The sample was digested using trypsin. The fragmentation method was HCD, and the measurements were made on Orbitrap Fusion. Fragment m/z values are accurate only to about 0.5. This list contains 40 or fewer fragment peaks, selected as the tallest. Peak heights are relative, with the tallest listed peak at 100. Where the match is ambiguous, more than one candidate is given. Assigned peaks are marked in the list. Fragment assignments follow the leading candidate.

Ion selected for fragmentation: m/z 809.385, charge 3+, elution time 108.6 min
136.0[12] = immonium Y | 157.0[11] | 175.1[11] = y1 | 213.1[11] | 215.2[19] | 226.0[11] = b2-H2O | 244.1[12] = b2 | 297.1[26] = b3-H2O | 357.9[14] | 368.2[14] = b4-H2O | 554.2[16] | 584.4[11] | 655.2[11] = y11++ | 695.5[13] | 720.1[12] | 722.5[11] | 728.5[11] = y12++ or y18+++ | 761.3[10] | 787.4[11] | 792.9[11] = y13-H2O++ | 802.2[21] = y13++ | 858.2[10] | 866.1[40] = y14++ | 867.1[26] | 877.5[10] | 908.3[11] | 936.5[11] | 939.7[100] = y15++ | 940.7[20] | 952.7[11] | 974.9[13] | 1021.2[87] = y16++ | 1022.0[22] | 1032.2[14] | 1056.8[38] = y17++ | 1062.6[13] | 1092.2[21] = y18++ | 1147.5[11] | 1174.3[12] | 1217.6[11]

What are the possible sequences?
ENAAYFQFFSDARDLESFLR
Certainty: almost certain, 99%

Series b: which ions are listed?
b2.

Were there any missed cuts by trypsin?
The sequence shows 1: after R13.